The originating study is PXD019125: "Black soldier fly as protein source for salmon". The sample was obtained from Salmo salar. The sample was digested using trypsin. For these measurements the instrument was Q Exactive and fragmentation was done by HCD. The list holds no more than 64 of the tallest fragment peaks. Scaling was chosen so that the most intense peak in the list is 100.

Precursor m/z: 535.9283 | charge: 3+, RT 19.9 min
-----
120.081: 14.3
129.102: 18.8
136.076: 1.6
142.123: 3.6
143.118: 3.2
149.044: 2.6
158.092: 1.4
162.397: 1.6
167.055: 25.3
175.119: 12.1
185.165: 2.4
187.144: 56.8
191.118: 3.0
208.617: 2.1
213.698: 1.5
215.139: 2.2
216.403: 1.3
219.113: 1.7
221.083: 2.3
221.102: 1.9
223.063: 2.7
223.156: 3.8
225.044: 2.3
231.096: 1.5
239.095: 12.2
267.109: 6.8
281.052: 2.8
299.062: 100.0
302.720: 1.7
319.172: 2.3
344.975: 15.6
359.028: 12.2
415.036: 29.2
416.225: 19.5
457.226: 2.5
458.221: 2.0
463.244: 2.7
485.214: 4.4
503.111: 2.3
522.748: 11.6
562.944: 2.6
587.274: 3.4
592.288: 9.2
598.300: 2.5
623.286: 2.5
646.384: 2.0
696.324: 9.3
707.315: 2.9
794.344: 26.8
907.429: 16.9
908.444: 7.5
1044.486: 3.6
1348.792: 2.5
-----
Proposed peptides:
1. TIFAEHISDEC(cam)KR - 70%
2. TIFAEHLSDEC(cam)KR - 25%
Precursor neutral mass: 1604.763 Da
What each peak is (top candidate):
mz,ion
175.119,y1
463.244,y3
592.288,y4
707.315,y5
794.344,y6
907.429,y7
1044.486,y8
522.748,y8^2
587.274,y9^2
696.324,y11^2
215.139,b2
158.092,y1-NH3
187.144,a2
485.214,internal FAEH
120.081,imm. F